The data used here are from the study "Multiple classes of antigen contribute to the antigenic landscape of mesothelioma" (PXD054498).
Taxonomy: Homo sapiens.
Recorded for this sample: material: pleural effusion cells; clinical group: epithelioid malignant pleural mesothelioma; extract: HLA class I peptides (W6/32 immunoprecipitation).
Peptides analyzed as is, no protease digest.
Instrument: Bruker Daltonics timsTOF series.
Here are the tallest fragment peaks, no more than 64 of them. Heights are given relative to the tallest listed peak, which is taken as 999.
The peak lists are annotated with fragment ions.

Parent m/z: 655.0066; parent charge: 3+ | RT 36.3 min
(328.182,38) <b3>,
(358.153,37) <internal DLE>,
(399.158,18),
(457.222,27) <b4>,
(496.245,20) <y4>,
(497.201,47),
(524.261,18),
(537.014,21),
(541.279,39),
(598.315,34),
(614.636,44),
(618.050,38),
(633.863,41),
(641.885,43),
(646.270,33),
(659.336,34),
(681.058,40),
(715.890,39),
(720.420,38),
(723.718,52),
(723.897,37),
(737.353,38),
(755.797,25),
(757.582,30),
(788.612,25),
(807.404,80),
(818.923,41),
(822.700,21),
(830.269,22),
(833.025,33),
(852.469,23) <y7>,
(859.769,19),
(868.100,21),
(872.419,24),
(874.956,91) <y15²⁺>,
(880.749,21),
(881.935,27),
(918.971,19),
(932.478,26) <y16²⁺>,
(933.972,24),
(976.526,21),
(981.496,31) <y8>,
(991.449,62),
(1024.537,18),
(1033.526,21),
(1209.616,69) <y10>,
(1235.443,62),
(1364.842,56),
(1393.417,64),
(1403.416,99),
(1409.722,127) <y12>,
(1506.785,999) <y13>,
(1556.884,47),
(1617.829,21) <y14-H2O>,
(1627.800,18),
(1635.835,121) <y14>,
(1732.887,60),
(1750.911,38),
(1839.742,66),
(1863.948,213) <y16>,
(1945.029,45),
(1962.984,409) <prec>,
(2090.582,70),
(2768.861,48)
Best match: VDLEPTVIDEVRTGTYR (confidence 0.99)
PTMs: none
Elemental formula: C85H139N23O30
Explained intensity: 54%
Backbone bonds with an ion: 9 of 16
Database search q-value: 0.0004
Order not fixed by the main ion series: T6-V7, I8-D9, V11-T13, G14-R17